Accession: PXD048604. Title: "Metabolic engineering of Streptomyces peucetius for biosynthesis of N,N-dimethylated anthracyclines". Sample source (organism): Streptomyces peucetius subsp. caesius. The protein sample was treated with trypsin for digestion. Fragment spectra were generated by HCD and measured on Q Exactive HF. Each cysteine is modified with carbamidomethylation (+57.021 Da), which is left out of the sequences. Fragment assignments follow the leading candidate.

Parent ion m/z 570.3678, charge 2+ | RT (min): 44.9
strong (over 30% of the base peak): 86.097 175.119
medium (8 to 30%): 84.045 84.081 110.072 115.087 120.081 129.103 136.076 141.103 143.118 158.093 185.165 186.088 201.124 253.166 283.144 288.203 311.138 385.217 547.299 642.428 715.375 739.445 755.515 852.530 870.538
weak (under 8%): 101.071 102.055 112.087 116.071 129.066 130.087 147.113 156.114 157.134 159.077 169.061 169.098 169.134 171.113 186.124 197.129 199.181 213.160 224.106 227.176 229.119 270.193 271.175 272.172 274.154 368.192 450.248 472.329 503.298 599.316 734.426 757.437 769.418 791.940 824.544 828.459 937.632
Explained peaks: immonium L/I (86.097); immonium R-17 (112.087); IG-28 internal (143.118); y1-17 (158.093); IG internal (171.113); y1 (175.119); II-28 internal (199.181); DI-28 internal (201.124); II internal (227.176); DI internal (229.119); b2-17 (253.166); b2 (270.193); y2-17 (271.175); y2 (288.203); b3-17 (368.192); b3 (385.217); y4 (472.329); y6 (642.428); b7 (739.445); y7 (755.515); b8 (852.530); y8 (870.538)
Possible peptides:
#1 LRDIGIAIIR | firm
PTMs: none
Chemical formula: C51H94N16O13
Backbone bonds with an ion: 7 of 9
Species: Streptomyces peucetius
Stretches of unproven order: L1-R2, G5-I6